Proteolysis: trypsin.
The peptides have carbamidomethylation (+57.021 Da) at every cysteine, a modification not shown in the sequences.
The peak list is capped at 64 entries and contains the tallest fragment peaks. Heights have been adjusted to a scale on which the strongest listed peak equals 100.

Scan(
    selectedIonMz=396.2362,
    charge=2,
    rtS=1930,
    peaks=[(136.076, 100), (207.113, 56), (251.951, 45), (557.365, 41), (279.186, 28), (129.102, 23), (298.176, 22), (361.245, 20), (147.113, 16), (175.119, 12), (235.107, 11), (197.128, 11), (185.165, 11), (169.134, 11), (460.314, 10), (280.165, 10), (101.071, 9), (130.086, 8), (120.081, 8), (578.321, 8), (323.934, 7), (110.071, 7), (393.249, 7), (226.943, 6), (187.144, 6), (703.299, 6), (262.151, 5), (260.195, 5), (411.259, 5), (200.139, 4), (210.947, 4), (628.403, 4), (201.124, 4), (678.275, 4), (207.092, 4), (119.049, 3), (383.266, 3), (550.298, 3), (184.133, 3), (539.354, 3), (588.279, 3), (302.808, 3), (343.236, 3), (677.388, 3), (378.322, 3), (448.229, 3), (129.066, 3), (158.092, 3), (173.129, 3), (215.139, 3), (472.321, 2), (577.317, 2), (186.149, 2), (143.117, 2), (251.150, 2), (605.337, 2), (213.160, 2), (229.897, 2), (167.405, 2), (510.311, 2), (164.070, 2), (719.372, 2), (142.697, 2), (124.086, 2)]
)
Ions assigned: 129.102 [y1-H2O]; 130.086 [y1-NH3]; 136.076 [Y immonium]; 147.113 [y1]; 169.134 [int(PV-CO)]; 173.129 [int(VT-CO)]; 187.144 [int(TI-CO)]; 197.128 [int(PV)]; 201.124 [int(VT)]; 207.113 [a2]; 215.139 [int(TI)]; 235.107 [b2]; 260.195 [y2]; 279.186 [y5^2]; 280.165 [int(PVT-H2O)]; 298.176 [int(PVT)]; 343.236 [y3-H2O]; 361.245 [y3]; 411.259 [int(PVTI)]; 460.314 [y4]; 539.354 [y5-H2O]; 557.365 [y5]; 628.403 [y6]
Potential peptides:
1) YAPVTIK [99%]
PTMs: none
Formula: C38H62N8O10
Precursor mass error: -1.3 ppm
Explained intensity: 66%